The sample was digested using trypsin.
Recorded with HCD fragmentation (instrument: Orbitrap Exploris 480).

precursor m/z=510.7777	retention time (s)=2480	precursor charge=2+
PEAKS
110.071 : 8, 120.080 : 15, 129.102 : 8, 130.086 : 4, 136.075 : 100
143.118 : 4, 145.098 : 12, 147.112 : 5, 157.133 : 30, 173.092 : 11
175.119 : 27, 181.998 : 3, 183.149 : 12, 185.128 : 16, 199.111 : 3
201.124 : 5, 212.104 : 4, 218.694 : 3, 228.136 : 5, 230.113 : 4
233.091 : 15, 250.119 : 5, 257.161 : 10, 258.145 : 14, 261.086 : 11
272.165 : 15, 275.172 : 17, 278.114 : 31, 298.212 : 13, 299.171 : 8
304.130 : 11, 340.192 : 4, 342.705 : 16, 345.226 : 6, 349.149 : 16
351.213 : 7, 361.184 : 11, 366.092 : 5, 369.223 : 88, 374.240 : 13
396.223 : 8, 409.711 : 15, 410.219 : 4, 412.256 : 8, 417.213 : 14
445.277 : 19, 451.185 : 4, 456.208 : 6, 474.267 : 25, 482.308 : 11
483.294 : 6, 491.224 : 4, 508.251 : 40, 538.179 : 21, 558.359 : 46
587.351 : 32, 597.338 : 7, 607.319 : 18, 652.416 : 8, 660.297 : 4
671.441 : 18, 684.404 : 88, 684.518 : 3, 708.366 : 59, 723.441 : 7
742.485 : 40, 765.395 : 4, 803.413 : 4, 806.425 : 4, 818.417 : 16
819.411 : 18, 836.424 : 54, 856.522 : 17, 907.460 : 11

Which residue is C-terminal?
Arginine (R)

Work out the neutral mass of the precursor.
In daltons, 1019.541, from (m/z − 1.00728) × 2.

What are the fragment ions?
* 175.119 = y1 +R
* 361.184 = y3 +GE
* 508.251 = y4 +F
* 607.319 = y5 +V
* 708.366 = y6 +T
* 836.424 = y7 +Q
* 185.128 = b2 +AI
* 491.224 = y4-NH3
* 818.417 = y7-H2O
* 409.711 = y7-H2O^2
* 396.223 = b4-H2O
* 157.133 = a2
* 120.080 = immonium F

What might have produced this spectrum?
AIQTVFGER (very strong, 99%)
Probable second peptide in the scan: YNALLAVQK/2 at m/z 510.30, with y1 147.112, y2 275.172, b2 278.114, b3 349.149, y3 374.240, y4 445.277, y5 558.359, y6 671.441, y7 742.485, y8 856.522